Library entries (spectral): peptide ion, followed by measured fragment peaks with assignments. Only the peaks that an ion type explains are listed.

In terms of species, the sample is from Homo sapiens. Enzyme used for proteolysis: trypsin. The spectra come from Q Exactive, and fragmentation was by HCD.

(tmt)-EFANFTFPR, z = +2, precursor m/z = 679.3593
<pre>
112.087 <7%> <Imm-R-NH3>
120.081 <70%> <Imm-F>
158.092 <12%> <y1-NH3>
175.119 <42%> <y1>
230.170 <54%> <tag ion>
255.145 <64%> <y2-NH3>
272.172 <34%> <y2>
331.219 <32%> <a1>
333.156 <13%> <internal FAN>
359.213 <31%> <b1>
402.216 <11%> <y3-NH3>
419.240 <16%> <y3>
478.286 <11%> <a2>
506.283 <34%> <b2>
577.320 <37%> <b3>
667.357 <11%> <y5>
691.364 <100%> <b4>
781.402 <12%> <y6>
810.437 <13%> <a5>
838.433 <44%> <b5>
852.440 <22%> <y7>
911.490 <8%> <a6>
921.470 <36%> <b6-H2O>
939.479 <39%> <b6>
999.506 <50%> <y8>
1058.553 <13%> <a7>
1086.550 <14%> <b7>
</pre>
P(correct): 99%